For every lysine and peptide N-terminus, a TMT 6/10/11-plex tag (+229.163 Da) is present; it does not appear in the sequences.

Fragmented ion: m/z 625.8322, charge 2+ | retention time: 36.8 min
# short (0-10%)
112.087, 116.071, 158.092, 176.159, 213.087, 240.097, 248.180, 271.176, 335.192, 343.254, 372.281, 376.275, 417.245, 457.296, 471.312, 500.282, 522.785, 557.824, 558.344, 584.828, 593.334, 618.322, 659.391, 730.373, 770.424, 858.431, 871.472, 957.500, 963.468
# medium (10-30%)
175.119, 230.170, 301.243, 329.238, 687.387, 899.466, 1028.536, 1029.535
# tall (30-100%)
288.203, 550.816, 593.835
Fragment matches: 112.087 -> Imm-R-NH3, 158.092 -> y1-NH3, 175.119 -> y1, 230.170 -> tag ion, 271.176 -> y2-NH3, 288.203 -> y2, 301.243 -> a1, 329.238 -> b1, 417.245 -> y3, 457.296 -> b2, 500.282 -> y4-CH4SO, 558.344 -> b3, 593.835 -> prec-CH4SO^2+, 659.391 -> a4, 687.387 -> b4, 730.373 -> y6-CH4SO, 770.424 -> b5-CH4SO, 858.431 -> y7-CH4SO, 899.466 -> b6-CH4SO, 963.468 -> b6
Proposed sequence: VQTEM(ox)ELR - 0.99
Mods: oxidation on M5 | Theoretical neutral mass: 1249.6539 Da | Share of listed intensity explained: 73% | From protein: [histone H3]-lysine(4) N-trimethyltransferase (SMYD1, A0A3Q2I5T8) | Taxon: Equus caballus | Order taken from the database: none

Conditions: The biological source of the sample is Equus caballus. Conditions of this sample: strain: Warmblood; material: gluteus medius muscle; mixed groups: myofibrillar myopathy and control horses in one TMT10 set; extract: RIPA buffer protein extract, tryptic peptides. Peptides were produced with trypsin as the protease. Spectra were acquired on Q Exactive HF.